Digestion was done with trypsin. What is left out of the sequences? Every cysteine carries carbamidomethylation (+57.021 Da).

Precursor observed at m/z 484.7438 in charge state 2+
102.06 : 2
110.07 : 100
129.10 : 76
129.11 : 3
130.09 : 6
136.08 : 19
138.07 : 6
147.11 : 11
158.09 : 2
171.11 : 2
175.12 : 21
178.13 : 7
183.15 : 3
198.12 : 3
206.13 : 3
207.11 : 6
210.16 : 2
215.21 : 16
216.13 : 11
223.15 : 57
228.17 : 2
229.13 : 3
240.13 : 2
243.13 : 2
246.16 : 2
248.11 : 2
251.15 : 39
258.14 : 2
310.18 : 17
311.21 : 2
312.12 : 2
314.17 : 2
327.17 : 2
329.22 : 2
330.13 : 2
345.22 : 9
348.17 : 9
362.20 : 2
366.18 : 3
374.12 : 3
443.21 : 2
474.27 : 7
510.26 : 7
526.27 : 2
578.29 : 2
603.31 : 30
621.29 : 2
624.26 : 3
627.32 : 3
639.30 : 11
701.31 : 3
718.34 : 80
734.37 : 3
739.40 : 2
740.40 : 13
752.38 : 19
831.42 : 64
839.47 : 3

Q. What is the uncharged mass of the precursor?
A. It comes to 967.473 Da, via (m/z − 1.00728) × 2.

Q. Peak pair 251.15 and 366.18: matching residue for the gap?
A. The separation is 115.03, consistent with aspartate (D) at residue mass 115.03.

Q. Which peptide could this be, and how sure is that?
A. HLDEEVAR
Certainty: 0.99

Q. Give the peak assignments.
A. 110.07 [imm H]; 718.34 [y6]; 831.42 [y7]; 223.15 [a2]; 251.15 [b2]; 603.31 [y5]; 175.12 [y1]; 348.17 [b3-H2O]; 345.22 [y3]; 474.27 [y4]; 374.12 [DEE internal]; 701.31 [y6-NH3]; 624.26 [b5]; 229.13 [y2-NH3]; 366.18 [b3]; 158.09 [y1-NH3]; 246.16 [y2]; 171.11 [VA internal]; 248.11 [b4²⁺]; 102.06 [imm E]